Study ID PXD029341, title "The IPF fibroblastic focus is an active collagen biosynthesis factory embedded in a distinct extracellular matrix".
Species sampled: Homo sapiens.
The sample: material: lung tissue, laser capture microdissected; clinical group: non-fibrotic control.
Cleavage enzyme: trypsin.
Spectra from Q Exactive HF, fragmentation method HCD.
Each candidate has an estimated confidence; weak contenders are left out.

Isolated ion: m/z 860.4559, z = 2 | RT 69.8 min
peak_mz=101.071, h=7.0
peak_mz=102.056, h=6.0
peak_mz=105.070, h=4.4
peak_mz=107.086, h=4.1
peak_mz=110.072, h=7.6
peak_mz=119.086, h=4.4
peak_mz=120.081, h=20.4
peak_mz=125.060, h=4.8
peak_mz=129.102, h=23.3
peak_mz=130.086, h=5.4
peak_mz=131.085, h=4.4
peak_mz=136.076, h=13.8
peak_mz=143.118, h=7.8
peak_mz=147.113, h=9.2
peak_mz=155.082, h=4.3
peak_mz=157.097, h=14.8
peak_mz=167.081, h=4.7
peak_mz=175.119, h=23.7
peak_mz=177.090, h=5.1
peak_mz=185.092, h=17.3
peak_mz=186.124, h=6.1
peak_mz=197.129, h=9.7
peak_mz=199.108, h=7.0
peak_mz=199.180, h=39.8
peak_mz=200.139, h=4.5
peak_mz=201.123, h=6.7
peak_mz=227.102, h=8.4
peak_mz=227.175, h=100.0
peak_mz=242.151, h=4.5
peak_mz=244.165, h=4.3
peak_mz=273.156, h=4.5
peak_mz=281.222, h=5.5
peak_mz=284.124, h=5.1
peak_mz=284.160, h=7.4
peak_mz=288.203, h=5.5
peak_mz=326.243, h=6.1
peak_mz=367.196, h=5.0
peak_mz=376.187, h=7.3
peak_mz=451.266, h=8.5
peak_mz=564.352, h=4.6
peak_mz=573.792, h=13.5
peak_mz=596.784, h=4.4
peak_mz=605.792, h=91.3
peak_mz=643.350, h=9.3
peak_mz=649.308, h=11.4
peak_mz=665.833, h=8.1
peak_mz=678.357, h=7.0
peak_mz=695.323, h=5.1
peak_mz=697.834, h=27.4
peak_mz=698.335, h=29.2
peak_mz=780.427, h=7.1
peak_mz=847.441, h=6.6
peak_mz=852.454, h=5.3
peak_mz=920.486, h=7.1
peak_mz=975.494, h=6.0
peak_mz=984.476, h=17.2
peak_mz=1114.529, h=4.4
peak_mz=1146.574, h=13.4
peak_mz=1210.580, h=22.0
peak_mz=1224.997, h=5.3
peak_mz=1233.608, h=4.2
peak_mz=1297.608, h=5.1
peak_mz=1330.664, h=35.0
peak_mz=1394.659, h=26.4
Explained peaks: y1 +R 175.119 | y2 +L 288.203 | y3 +Y 451.266 | y4 +I 564.352 | y6 +SE 780.427 | y8 +GM(+15.99) 984.476 | y10 +PE 1210.580 | y10++ 605.792 | y11 +S 1297.608 | y11++ 649.308 | y12 +P 1394.659 | y12++ 697.834 | b2 +LL 227.175 | b3 +V 326.243 | y8-CH4SO 920.486 | y10-CH4SO 1146.574 | y10-CH4SO++ 573.792 | y10-H2O++ 596.784 | y11-CH4SO 1233.608 | y12-CH4SO 1330.664 | y12-CH4SO++ 665.833 | a2 199.180 | int. PS-CO 157.097 | int. PS-H2O 167.081 | int. PS 185.092 | int. VP 197.129 | int. PE-CO 199.108 | int. PE 227.102 | int. PEG 284.124 | int. VPS 284.160 | E immonium 102.056 | Y immonium 136.076 | y12++ isotope 698.335
Peptide call: LLVPSPEGM(+15.99)SEIYLR
ID confidence: almost certain
Modifications: oxidation on M9; Elemental formula: C77H126N18O24S; Calculated mass: 1718.8913 Da; Precursor error: +3.5 ppm; Cleavages seen: 10 of 14; Source protein: Fermitin family homolog 3 (FERMT3, Q86UX7); Residues: 424-438; Precursor neutral mass: 1718.897 Da; Order not fixed by the main ion series: P6-E7, G8-M9, S10-E11